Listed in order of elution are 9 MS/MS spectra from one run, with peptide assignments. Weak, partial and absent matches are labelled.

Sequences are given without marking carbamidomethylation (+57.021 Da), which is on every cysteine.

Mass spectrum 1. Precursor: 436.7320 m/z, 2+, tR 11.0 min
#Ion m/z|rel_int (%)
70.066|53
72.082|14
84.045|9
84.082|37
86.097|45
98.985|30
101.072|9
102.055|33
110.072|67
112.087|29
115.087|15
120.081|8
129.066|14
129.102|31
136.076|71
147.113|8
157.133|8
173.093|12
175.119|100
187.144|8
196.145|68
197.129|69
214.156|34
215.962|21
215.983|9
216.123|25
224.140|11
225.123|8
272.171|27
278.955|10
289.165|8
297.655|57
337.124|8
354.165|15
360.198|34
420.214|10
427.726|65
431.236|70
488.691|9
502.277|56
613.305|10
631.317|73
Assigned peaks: nothing assigned
Peptide matches: not identified

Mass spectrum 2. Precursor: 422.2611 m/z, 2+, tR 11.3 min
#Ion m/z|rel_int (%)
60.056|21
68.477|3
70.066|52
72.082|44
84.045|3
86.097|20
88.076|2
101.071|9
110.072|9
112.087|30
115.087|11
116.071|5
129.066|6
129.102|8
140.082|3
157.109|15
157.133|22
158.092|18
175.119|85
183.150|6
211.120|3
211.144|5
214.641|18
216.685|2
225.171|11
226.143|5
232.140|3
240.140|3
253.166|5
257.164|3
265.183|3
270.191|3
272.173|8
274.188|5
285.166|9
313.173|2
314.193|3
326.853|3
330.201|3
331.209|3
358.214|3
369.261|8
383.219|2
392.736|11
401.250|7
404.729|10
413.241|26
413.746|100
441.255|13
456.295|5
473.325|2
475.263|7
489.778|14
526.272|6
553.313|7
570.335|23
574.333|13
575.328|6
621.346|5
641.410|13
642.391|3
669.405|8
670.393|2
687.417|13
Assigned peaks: immonium Q-NH3 (84.045), immonium L/I (86.097), immonium Q (101.071), immonium R-NH3 (112.087), y1-H2O (157.109), y1-NH3 (158.092), y1 (175.119), b4-H2O²⁺ (226.143), b2-NH3 (253.166), b2 (270.191), y3-NH3 (358.214), parent-NH3²⁺ (413.746), y5 (574.333), a6 (641.410), b6 (669.405), y6-NH3 (670.393), y6 (687.417)
Peptide matches: {"RLAQSLR": "very low, 15%", "RLAKAER": "very low, 15%", "RLGQLTR": "very low, 10%", "RLALTGGR": "very low, 10%"}

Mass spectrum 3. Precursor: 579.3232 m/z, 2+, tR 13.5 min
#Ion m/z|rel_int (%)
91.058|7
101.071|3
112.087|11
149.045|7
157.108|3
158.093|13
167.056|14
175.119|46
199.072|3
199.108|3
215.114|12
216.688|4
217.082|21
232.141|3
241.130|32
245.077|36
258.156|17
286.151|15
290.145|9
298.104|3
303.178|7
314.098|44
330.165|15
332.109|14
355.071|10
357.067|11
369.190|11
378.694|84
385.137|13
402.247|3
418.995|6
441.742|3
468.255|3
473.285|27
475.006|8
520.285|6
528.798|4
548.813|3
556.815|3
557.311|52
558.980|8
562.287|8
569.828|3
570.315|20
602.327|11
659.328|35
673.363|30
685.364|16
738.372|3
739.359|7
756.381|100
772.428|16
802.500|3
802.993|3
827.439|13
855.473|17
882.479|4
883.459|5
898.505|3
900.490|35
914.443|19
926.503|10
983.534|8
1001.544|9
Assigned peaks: nothing assigned
Peptide matches: not identified

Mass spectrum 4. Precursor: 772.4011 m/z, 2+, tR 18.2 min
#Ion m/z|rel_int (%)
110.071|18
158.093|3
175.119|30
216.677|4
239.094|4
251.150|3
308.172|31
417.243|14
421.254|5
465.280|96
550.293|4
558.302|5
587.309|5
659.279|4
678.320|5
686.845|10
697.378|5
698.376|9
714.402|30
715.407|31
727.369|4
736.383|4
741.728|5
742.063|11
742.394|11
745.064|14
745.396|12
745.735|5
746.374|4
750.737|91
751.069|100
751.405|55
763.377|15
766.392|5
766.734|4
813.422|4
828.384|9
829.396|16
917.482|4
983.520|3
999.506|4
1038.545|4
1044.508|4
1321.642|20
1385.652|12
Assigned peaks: nothing assigned
Peptide matches: not identified

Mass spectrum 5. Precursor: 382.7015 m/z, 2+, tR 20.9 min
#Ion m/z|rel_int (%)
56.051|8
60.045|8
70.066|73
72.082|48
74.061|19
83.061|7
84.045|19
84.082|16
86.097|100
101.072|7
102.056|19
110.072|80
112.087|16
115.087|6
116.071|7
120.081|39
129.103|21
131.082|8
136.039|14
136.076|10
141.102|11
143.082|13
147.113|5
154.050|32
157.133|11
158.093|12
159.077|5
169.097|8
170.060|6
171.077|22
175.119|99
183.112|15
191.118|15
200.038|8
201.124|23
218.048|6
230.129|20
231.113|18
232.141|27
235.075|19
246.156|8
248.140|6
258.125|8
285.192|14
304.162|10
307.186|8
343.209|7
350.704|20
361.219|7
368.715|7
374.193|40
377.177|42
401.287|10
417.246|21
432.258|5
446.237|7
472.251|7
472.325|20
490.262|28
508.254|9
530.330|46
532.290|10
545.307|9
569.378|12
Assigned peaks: nothing assigned
Peptide matches: none found

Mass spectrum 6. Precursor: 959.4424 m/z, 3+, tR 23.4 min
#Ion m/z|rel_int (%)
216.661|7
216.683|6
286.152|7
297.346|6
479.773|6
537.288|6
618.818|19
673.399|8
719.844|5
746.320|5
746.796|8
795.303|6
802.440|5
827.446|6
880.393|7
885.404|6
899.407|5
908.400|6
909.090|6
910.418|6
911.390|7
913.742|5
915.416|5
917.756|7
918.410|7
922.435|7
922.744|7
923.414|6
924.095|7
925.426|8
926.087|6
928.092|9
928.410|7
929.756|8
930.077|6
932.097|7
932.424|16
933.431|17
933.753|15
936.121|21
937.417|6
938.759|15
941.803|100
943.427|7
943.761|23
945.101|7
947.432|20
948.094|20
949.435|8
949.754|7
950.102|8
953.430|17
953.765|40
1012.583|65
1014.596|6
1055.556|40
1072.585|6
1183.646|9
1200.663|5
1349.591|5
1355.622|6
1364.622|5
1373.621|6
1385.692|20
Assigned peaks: nothing assigned
Peptide matches: not identified

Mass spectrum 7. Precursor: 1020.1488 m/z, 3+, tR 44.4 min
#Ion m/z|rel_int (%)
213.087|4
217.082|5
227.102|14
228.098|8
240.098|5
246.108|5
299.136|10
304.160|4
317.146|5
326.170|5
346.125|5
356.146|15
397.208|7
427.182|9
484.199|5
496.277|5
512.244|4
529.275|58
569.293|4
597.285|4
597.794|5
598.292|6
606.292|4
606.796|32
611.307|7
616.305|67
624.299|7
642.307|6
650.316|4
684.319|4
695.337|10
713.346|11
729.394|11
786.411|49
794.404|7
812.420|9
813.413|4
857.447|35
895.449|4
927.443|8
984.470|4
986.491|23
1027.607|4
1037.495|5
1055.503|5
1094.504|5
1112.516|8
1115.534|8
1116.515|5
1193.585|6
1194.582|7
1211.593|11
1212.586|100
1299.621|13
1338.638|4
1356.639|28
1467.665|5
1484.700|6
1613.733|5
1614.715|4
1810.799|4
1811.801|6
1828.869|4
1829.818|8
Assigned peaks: nothing assigned
Peptide matches: unknown

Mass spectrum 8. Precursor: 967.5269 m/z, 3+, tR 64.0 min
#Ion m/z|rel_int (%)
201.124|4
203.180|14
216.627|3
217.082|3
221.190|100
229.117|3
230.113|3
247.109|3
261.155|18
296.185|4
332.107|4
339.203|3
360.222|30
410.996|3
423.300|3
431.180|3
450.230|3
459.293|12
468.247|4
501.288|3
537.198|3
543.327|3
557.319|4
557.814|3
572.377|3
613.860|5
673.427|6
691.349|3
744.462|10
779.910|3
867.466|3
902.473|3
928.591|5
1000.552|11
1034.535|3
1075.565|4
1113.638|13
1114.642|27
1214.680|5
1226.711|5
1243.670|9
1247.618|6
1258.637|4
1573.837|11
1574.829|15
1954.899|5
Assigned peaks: nothing assigned
Peptide matches: unassigned
Some peaks fit a peptide that may have been co-isolated: VM[Oxidation]QTSKPLVIISEDVEGEALATLVVNK, 3+, precursor 967.19. Ions: b2 (247.109), y2 (261.155), y3 (360.222), y4 (459.293), y5 (572.377), y6 (673.427), b6 (691.349), y7 (744.462), b9 (1000.552), b10 (1113.638), y11 (1114.642), b11 (1226.711)

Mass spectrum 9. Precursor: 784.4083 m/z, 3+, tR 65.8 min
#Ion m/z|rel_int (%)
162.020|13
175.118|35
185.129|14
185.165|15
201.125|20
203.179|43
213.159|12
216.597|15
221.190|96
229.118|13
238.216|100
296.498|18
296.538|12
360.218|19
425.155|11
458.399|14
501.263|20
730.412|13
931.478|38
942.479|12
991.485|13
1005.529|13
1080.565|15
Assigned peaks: nothing assigned
Peptide matches: none found

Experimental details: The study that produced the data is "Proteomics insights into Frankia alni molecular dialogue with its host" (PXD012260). This one is from Frankia alni ACN14a. Conditions of this sample: strain: ACN14a. Enzyme used for proteolysis: trypsin. The mass spectrometer used for acquisition was Q Exactive.